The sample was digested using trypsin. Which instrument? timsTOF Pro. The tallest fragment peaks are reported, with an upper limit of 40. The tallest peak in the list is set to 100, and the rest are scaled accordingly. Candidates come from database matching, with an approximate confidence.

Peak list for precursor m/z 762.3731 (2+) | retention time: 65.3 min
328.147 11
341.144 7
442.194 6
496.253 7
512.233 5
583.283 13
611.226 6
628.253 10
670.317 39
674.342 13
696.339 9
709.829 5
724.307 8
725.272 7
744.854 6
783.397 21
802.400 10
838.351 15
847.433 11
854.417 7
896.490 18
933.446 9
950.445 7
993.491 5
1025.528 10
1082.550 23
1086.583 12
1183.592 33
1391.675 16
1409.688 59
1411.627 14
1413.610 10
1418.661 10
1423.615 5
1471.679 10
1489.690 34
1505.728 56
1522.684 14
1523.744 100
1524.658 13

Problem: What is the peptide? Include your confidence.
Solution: NPETGELISSWYK
Chance of being right: 99%

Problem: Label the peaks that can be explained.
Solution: 328.147 -> internal PET, 341.144 -> b3, 442.194 -> b4, 496.253 -> y3, 583.283 -> y4, 611.226 -> b6-NH3, 628.253 -> b6, 670.317 -> y5, 696.339 -> y12-H2O^2, 724.307 -> b7-NH3, 783.397 -> y6, 854.417 -> b8, 896.490 -> y7, 1025.528 -> y8, 1082.550 -> y9, 1183.592 -> y10, 1391.675 -> y12-H2O, 1409.688 -> y12

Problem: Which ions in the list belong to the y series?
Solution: y3, y4, y5, y6, y7, y8, y9, y10 and y12.

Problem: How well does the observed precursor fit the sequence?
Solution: theoretical_mz=762.3725; error=+0.8 ppm.

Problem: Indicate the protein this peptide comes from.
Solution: Dipeptidyl peptidase 3 (LOC113064156, A0A6P6M344, Carassius auratus), residues 477 to 489; number of other genes with the same peptide: 36.

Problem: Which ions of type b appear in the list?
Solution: b3, b4, b6 and b8.